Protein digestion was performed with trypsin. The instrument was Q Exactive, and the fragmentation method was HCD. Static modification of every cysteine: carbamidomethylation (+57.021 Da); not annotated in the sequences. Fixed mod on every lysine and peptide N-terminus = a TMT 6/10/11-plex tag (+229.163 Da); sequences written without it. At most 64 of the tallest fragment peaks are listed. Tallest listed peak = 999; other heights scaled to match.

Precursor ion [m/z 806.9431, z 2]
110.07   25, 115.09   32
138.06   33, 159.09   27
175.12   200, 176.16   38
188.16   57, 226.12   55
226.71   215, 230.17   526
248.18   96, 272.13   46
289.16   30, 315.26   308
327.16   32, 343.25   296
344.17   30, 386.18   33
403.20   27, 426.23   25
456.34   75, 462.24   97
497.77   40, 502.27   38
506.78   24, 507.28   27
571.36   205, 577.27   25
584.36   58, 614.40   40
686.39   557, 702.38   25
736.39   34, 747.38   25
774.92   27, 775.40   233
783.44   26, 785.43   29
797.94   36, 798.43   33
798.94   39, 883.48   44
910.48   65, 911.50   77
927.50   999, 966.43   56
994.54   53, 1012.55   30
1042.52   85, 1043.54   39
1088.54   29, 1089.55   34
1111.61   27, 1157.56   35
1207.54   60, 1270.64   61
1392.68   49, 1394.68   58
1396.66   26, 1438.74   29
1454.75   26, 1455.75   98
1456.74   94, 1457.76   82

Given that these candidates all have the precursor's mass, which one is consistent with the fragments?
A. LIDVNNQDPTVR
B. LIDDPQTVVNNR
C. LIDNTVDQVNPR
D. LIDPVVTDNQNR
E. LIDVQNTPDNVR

B fits best. Ion types: b and y; matched: 8 for A, 18 for B, 8 for C, 9 for D and 8 for E.

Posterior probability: 0.99
Peak identities: y1 175.12, y2 289.16, y3 403.20, y4 502.27, y6 702.38, y8 927.50, y9 1042.52, y10 1157.56, y11 1270.64, b1 343.25, b2 456.34, b3 571.36, b4 686.39, b5 783.44, b6 911.50, b7 1012.55, b8 1111.61, b11 1438.74, y2-NH3 272.13, y3-NH3 386.18, y8-NH3 910.48, b7-H2O 994.54, a1 315.26, parent-H2O^2 797.94, parent-NH3^2 798.43, int PQ 226.12, int PQT 327.16, int PQTV 426.23, intact tag 230.17, parent-NH3^2 13C 798.94, y9 13C 1043.54